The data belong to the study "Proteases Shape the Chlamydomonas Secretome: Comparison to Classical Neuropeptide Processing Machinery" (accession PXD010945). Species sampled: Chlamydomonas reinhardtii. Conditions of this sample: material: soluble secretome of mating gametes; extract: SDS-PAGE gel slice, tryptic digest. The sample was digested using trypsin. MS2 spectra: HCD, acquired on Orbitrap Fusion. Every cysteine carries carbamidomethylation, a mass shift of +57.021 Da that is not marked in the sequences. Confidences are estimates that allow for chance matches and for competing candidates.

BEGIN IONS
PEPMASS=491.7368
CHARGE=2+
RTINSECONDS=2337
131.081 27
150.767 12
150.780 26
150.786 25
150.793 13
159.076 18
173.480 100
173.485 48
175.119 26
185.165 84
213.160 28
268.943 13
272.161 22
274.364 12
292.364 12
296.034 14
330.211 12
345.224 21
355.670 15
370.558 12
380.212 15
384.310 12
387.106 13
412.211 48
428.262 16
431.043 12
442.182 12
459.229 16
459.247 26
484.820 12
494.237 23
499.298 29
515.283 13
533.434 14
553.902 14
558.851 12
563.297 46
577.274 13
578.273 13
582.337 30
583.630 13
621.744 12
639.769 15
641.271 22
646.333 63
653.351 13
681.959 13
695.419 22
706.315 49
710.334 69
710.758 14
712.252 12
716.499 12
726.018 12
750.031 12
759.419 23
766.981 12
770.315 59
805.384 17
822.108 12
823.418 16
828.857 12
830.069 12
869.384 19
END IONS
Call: IVEM[Oxidation]GFDR (99%)
Mods: oxidation on M4
Elemental formula: C42H67N11O14S
Explained intensity: 23%
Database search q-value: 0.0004
Taxon: Chlamydomonas reinhardtii
Order not shown by the fragments: G5-D7
Annotation: y1 at 175.119, a2 at 185.165, b2 at 213.160, y4 at 494.237, y5-CH4SO at 577.274, y5 at 641.271, y6-CH4SO at 706.315, y6 at 770.315, y7-CH4SO at 805.384, y7 at 869.384
Likely interfering peptide: SAIM[Oxidation]AM[Oxidation]GLR (2+), giving b2 at 159.076, b3 at 272.161, y3 at 345.224, y5 at 563.297, y6 at 710.334, y7 at 823.418